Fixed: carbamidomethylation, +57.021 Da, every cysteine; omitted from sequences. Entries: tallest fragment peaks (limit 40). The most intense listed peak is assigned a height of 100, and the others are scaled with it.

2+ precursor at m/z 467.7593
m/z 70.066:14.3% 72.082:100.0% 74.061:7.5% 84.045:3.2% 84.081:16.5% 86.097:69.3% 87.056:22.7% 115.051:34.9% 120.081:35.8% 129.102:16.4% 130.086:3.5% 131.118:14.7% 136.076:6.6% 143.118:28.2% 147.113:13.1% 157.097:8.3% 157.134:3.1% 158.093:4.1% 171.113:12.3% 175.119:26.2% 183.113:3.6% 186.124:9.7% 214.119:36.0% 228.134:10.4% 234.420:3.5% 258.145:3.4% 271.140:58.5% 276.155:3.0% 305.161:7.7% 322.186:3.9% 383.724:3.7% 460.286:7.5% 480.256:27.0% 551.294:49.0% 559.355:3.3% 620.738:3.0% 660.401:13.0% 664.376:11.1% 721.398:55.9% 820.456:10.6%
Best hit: [Carbamyl]-AVGLAGTFR
How sure: very strong, 99%
Close rivals: none found
Modifications: carbamylation on the N-terminus
Molecular formula: C41H67N13O12
Theoretical neutral mass: 933.5032 Da
Precursor mass error: +0.9 ppm
Matched intensity: 82%
From protein: Collagen alpha-1(XVIII) chain (COL18A1, P39060)
Taxon: Homo sapiens
Observed mass: 933.504 Da
Stretches of unproven order: G6-T7
Peak identities:
- 175.119: y_1
- 322.186: y_2
- 480.256: y_4
- 551.294: y_5
- 664.376: y_6
- 721.398: y_7
- 115.051: b_1
- 214.119: b_2
- 271.140: b_3
- 158.093: y_1-NH3
- 305.161: y_2-NH3
- 87.056: a_1
- 186.124: a_2
- 129.102: int VG-CO
- 143.118: int GL-CO
- 157.097: int VG
- 171.113: int GL
- 72.082: imm(V)
- 74.061: imm(T)
- 86.097: imm(L/I)
- 120.081: imm(F)

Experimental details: Sample species: Homo sapiens. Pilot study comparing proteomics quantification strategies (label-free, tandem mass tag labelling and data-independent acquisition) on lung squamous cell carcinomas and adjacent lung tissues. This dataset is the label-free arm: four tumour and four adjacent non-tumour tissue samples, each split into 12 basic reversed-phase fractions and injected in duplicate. Experimental condition: material: lung tissue; clinical group: adjacent non-tumor lung; method: label-free LC-MS/MS, Q Exactive, basic reversed-phase fractionation; fraction: bRPLC fraction 07. Enzyme: trypsin. The fragments were produced by HCD.